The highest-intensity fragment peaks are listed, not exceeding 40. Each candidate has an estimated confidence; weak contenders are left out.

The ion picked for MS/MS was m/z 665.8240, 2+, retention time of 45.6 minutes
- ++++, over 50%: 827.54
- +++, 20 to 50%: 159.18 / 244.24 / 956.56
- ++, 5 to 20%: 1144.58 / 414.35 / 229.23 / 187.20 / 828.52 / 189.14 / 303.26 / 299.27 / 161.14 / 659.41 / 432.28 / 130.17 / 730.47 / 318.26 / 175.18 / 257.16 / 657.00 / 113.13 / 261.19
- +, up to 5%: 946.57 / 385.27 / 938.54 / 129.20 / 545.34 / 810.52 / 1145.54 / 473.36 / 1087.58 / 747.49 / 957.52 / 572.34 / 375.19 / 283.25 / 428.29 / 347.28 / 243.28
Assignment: SVGMEPANIEQR
Match probability: 99%
Bond coverage: 10 of 11; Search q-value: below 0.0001; Order taken from the database: S1-V2
Assignments:
159.18  a2
175.18  y1
187.20  b2
244.24  b3
303.26  y2
347.28  a4
375.19  b4
414.35  y7^2+ or y3-H2O
432.28  y3
545.34  y4
657.00  p-H2O^2+
659.41  y5
730.47  y6
810.52  y7-NH3
827.54  y7
828.52  y7 M+1
938.54  y8-H2O
956.56  y8
957.52  y8 M+1
1087.58  y9
1144.58  y10
1145.54  y10 M+1

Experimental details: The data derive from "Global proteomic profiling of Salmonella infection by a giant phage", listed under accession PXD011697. Conditions of this sample: organism: Salmonella enterica serovar Typhimurium; material: cells; medium: M9CA medium with glucose. Proteolytic enzyme: trypsin. Tandem mass spectra were obtained on Orbitrap Fusion Lumos. MS2 resolution: low (0.5 m/z tolerance).